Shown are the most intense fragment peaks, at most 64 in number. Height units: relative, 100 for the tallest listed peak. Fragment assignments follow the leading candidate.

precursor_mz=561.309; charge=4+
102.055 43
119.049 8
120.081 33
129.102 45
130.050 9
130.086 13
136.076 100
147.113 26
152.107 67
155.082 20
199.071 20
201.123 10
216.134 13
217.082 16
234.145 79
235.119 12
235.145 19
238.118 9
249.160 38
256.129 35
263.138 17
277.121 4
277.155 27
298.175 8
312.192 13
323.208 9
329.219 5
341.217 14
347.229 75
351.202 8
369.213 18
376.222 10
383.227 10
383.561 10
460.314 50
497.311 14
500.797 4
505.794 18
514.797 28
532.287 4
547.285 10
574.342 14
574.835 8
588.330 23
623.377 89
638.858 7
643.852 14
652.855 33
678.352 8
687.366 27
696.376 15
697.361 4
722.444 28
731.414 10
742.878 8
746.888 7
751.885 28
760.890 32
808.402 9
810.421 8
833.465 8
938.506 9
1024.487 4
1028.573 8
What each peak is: {"147.113": "y1 +K", "234.145": "y2 +S", "347.229": "y3 +L", "460.314": "y4 +I", "623.377": "y5 +Y", "312.192": "y5++", "722.444": "y6 +V", "938.506": "y8 +SE", "155.082": "b2 +PG", "256.129": "b3 +T", "369.213": "b4 +I", "497.311": "b5 +K", "249.160": "b5++", "731.414": "b7 +PH", "514.797": "b9++ +TK[Crotonyl]", "588.330": "b10++ +F", "652.855": "b11++ +E", "696.376": "b12++ +S", "760.890": "b13++ +E", "810.421": "b14++ +V", "129.102": "y1-H2O", "130.086": "y1-NH3", "216.134": "y2-H2O", "329.219": "y3-H2O", "833.465": "y7-H2O", "697.361": "y11-NH3++", "238.118": "b3-H2O", "351.202": "b4-H2O", "505.794": "b9-H2O++", "643.852": "b11-H2O++", "687.366": "b12-H2O++", "751.885": "b13-H2O++", "341.217": "a4", "199.071": "int(ES-H2O)", "201.123": "int(LS)", "217.082": "int(ES)", "235.119": "int(PH)", "235.145": "int(VY-CO)", "263.138": "int(VY)", "277.155": "int(YI)", "298.175": "int(TK[Crotonyl])", "376.222": "int(VYI)", "532.287": "int(PHTK[Crotonyl])", "808.402": "int(PHTK[Crotonyl]FE)", "102.055": "imm(E)", "120.081": "imm(F)", "136.076": "imm(Y)"}
Best candidate: PGTIKPHTK[Crotonyl]FESEVYILSK [highly likely] or PGTIK[Crotonyl]PHTKFESEVYILSK [less likely]
Localization is not certain.
Modifications: crotonylation on K9; Calculated monoisotopic mass: 2241.2045 Da; Bond coverage: 15 of 18; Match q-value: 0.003; Taxon: Escherichia coli

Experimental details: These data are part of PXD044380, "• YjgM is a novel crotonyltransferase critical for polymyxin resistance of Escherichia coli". The sample analysed here came from Escherichia coli. Proteins were subjected to digestion with trypsin. How were the spectra acquired? On Q Exactive, using HCD.